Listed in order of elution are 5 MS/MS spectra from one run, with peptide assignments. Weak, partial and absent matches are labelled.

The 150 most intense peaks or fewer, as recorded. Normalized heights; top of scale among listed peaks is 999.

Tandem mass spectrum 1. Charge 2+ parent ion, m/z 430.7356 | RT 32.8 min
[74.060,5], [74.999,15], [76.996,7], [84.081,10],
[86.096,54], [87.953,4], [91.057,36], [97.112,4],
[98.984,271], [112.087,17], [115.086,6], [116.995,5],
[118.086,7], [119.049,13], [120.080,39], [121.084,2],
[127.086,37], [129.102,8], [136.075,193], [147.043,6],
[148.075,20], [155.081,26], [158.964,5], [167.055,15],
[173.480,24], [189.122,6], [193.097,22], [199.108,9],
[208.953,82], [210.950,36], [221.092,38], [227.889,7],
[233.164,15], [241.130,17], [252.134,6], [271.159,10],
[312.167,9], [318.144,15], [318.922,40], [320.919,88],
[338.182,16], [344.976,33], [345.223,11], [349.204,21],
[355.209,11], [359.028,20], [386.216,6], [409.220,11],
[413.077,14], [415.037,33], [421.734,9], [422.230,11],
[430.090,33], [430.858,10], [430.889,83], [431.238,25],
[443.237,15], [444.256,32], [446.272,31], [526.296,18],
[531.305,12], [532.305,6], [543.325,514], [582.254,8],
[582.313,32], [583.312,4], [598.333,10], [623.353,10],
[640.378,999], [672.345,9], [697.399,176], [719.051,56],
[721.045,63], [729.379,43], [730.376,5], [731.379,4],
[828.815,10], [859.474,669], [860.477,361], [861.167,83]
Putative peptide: YGPPTRAV (99%)
Protein match: WW domain-binding protein 11 (WBP11, Q9Y2W2)
Fragment assignments: Imm-T at 74.060, Imm-R-17 at 112.087, y1 at 118.086, internal-GP-28 at 127.086, Imm-Y at 136.075, internal-GP at 155.081, y2 at 189.122, a2 at 193.097, internal-PT at 199.108, b2 at 221.092, internal-GPP at 252.134, b3 at 318.144, y3 at 345.223, y7^2+ at 349.204, internal-PTR at 355.209, precursor-18^2+ at 421.734, y4 at 446.272, y5-17 at 526.296, y5 at 543.325, y6-17 at 623.353, y6 at 640.378, b6 at 672.345, y7 at 697.399

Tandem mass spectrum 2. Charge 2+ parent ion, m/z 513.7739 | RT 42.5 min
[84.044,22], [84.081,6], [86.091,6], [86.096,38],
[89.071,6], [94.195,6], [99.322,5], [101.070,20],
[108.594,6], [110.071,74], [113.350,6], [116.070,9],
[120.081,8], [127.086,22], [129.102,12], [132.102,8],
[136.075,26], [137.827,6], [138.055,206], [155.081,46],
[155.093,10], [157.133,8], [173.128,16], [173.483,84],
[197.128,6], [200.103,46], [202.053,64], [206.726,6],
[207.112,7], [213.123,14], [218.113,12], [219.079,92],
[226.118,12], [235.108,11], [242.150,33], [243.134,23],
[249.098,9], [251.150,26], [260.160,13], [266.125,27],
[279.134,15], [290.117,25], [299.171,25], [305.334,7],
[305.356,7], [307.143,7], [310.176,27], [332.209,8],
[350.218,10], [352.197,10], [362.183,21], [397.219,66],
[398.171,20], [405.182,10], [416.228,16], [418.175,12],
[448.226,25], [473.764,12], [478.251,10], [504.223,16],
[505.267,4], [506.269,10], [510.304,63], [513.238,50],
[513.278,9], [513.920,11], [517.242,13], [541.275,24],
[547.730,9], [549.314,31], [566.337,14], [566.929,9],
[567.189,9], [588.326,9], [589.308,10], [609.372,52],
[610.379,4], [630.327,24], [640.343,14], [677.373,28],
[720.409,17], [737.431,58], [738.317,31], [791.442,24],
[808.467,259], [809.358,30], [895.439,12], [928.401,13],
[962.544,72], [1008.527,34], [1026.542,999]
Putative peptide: AM(ox)AQVLHQI (99%)
Protein match: Protein Hook homolog 1 (HOOK1, Q9UJC3)
Fragment assignments: Imm-Q-17 at 84.044, Imm-L/I at 86.096, Imm-Q at 101.070, Imm-H at 110.071, y1 at 132.102, b2-64 at 155.081, b2 at 219.079, b3-64 at 226.118, y2-18 at 242.150, y2-17 at 243.134, y2 at 260.160, b3 at 290.117, internal-AQV at 299.171, internal-VLH at 350.218, y3 at 397.219, b4 at 418.175, b8^2+ at 448.226, y8^2+ at 478.251, y4 at 510.304, b5 at 517.242, y5 at 609.372, y5 isotope at 610.379, b6 at 630.327, y6-17 at 720.409, y6 at 737.431, y7-17 at 791.442, y7 at 808.467, b8 at 895.439, precursor at 1026.542

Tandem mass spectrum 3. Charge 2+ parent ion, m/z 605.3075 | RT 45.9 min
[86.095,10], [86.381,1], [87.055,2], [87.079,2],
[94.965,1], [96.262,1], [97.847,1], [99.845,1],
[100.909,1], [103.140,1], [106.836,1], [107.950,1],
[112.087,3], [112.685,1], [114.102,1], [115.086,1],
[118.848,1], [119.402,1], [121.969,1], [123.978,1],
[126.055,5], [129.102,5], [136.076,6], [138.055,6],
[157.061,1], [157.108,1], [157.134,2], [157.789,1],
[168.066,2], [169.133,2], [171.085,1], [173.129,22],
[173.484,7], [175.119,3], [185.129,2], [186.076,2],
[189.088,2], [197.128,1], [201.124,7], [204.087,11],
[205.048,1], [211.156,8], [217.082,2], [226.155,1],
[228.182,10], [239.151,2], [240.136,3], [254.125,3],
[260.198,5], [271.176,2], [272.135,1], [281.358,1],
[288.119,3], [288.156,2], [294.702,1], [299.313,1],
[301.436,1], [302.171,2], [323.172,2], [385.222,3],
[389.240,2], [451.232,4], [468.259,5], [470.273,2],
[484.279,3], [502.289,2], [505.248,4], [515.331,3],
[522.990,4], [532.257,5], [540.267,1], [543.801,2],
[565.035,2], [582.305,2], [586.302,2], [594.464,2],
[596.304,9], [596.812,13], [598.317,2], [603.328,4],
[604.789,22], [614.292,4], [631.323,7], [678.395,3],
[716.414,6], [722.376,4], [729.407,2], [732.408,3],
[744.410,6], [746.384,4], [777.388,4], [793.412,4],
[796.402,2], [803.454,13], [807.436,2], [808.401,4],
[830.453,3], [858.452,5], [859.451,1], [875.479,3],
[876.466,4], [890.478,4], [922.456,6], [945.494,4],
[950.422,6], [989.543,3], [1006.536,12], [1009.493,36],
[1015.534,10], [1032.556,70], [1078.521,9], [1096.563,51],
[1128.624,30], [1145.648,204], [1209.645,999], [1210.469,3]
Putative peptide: SLSEAM(ox)SVEKI (60%)
Fragment assignments: Imm-L/I at 86.095, a2 at 173.129, b2 at 201.124, y2 at 260.198, b3 at 288.156, y3 at 389.240, y9^2+ at 505.248, precursor-18^2+ at 596.304, y6 at 722.376, y7 at 793.412, y8-64 at 858.452, y8-64 isotope at 859.451, y8 at 922.456, y9-64 at 945.494, b9 at 950.422, y9 at 1009.493, b10 at 1078.521

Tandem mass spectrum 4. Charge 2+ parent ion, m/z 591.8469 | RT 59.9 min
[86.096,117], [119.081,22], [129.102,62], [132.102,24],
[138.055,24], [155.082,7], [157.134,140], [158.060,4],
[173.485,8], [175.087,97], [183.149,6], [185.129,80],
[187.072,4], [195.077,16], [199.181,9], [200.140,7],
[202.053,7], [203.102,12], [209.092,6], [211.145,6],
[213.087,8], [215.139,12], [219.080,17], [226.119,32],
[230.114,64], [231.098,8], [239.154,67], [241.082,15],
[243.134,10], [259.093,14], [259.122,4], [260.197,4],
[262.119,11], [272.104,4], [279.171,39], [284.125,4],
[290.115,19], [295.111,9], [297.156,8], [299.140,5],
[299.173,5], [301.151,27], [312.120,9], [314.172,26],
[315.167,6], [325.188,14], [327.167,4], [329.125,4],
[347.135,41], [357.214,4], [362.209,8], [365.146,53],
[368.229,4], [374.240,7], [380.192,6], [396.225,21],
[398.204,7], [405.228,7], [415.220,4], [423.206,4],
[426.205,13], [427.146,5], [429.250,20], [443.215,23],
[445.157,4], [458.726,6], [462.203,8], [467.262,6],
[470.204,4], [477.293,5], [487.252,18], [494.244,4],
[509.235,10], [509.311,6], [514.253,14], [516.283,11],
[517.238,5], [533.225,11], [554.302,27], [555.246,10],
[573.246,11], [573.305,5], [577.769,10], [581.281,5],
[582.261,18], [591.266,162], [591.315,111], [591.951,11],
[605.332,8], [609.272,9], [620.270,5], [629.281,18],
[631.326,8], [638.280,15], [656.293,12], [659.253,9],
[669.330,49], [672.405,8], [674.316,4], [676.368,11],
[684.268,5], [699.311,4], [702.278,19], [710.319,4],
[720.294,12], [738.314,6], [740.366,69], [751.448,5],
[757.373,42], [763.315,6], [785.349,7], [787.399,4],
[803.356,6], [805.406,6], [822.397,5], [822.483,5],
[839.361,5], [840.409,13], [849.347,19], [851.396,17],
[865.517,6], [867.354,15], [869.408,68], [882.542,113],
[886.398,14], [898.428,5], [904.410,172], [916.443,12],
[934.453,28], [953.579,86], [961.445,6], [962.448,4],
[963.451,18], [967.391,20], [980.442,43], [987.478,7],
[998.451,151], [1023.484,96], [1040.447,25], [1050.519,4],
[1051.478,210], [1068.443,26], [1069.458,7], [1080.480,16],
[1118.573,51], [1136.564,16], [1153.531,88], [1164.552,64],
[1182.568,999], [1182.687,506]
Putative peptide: TQAPLNAINKL (80%)
Fragment assignments: Imm-L/I at 86.096, y1 at 132.102, b2-17 at 213.087, b2 at 230.114, y2 at 260.197, b3-17 at 284.125, b3 at 301.151, y3-17 at 357.214, y3 at 374.240, b4-18 at 380.192, b4 at 398.204, y9^2+ at 477.293, y6 at 672.405, y8-17 at 865.517, y8 at 882.542, y9 at 953.579, precursor at 1182.687
Probable second peptide in the scan: ALEEADKM(ox)FL/2 at m/z 591.79, with b2 at 185.129, y2 at 279.171, b3 at 314.172, y3 at 426.205, b4 at 443.215, b5 at 514.253, y4 at 554.302, b6 at 629.281, y5 at 669.330, y6 at 740.366, b7 at 757.373, y7 at 869.408, b8 at 904.410, y8 at 998.451, b9 at 1051.478

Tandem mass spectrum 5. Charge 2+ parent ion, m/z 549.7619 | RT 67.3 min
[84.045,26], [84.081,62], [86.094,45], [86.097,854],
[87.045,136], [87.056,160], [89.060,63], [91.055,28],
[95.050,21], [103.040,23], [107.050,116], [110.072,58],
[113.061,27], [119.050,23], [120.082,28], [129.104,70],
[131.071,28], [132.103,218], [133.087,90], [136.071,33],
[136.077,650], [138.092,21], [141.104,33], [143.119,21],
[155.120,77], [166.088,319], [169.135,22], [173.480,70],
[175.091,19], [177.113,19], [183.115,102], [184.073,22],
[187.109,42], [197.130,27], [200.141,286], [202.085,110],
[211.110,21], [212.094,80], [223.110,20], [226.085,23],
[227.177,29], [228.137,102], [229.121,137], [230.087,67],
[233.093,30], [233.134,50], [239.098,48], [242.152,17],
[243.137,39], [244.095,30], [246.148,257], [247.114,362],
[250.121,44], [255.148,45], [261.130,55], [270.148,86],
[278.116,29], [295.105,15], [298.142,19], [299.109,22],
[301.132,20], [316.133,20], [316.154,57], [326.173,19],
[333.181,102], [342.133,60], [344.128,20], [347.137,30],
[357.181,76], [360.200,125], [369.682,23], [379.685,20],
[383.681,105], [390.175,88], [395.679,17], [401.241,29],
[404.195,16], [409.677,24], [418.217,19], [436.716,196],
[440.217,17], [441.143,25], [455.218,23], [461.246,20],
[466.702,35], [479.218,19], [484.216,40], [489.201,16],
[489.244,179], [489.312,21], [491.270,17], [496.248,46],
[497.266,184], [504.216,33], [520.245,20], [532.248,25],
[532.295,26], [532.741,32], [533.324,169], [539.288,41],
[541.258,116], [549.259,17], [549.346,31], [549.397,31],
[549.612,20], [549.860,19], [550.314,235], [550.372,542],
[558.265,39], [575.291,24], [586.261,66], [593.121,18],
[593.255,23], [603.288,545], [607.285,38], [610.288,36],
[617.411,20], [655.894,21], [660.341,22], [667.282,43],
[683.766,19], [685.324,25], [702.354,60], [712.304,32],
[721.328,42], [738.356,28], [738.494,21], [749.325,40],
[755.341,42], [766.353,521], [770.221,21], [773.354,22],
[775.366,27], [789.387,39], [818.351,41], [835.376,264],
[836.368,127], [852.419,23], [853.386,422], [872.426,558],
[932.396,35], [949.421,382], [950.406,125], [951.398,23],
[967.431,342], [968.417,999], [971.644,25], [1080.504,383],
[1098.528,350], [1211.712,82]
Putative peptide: VM(ox)LENYSNL (99%)
Fragment assignments: Imm-E-18 at 84.045, Imm-L/I at 86.097, Imm-N at 87.056, y1 at 132.103, Imm-Y at 136.077, b2-64 at 183.115, internal-SN-18 at 184.073, internal-SN at 202.085, internal-EN-18 at 226.085, y2-17 at 229.121, internal-M(ox)L-28 at 233.134, internal-LE at 243.137, internal-EN at 244.095, y2 at 246.148, b2 at 247.114, internal-NY-28 at 250.121, internal-M(ox)L at 261.130, internal-NY at 278.116, y3-17 at 316.154, y3 at 333.181, internal-LEN at 357.181, b3 at 360.200, internal-M(ox)LE at 390.175, a4 at 461.246, y4-17 at 479.218, b4 at 489.244, y4 at 496.248, internal-M(ox)LEN at 504.216, internal-LENY at 520.245, b5-64 at 539.288, precursor-17^2+ at 541.258, a5 at 575.291, b5-17 at 586.261, b5 at 603.288, y5 at 610.288, b6-64 at 702.354, y6-18 at 721.328, a6 at 738.356, b6-17 at 749.325, b6 at 766.353, b7-64 at 789.387, b7-18 at 835.376, y7 at 852.419, b7 at 853.386, b8-18 at 949.421, b8-17 at 950.406, b8 at 967.431, precursor at 1098.528
Probable second peptide in the scan: NLPDEIYHV/2 at m/z 550.28, with b2 at 228.137, y2 at 255.148, b4 at 440.217, y5 at 660.341, y6 at 775.366, y7 at 872.426

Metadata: Biological source: Homo sapiens. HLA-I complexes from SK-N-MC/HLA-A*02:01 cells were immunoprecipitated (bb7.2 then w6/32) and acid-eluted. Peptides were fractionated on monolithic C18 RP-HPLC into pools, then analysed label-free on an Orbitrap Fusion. Conditions of this sample: run type: fraction series; strain: SK-N-MC expressing HLA-A*02:01; material: cells; health: Ewing sarcoma; treatment: untreated; extract: HLA class I peptides (bb7.2 immunoprecipitation); fraction: 1. The peptides were not produced by a protease digestion step. Run on Orbitrap Fusion.